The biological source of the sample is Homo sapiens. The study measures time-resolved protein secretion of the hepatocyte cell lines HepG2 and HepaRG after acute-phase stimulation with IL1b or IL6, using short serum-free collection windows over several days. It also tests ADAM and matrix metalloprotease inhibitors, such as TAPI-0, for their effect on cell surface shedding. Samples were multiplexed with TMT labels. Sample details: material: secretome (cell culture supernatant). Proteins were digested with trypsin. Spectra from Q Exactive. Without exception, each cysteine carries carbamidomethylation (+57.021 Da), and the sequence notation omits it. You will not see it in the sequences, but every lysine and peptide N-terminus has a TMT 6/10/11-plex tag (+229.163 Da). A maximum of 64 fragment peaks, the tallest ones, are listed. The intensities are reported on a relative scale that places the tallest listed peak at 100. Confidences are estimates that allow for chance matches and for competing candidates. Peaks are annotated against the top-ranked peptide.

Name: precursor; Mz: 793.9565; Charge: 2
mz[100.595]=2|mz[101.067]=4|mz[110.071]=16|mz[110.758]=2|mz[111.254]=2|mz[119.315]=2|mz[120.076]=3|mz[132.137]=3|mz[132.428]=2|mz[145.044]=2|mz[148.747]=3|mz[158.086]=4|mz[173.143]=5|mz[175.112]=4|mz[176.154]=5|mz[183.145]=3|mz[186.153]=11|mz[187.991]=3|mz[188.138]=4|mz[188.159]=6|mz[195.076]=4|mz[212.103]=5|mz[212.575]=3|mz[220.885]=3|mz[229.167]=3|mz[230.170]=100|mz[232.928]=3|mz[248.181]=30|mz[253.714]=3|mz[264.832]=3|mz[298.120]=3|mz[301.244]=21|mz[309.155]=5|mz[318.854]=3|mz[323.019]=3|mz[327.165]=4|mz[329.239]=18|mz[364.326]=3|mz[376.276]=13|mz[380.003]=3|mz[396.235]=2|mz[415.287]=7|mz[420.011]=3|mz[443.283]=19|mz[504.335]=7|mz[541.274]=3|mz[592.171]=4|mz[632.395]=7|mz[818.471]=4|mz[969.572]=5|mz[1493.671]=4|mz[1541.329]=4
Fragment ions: [(230.17, "intact tag"), (301.24, "a1"), (443.28, "b2"), (329.24, "b1"), (376.28, "y1"), (632.40, "y3"), (504.34, "y2"), (415.29, "a2"), (309.16, "PTQ-H2O internal"), (818.47, "y4"), (327.17, "PTQ internal")]
Peptide call: VNPTQWQQK (prob. 99%)
Molecular formula: C66[13C]8H117N17[15N]2O19
Precursor mass error: +0.1 ppm
Explained intensity: 53%
Bond coverage: 6 of 8
From protein: Discoidin, CUB and LCCL domain-containing protein 2 (DCBLD2, Q96PD2)
Position in protein: 431-439
Organism: Homo sapiens
Neutral mass: 1585.898 Da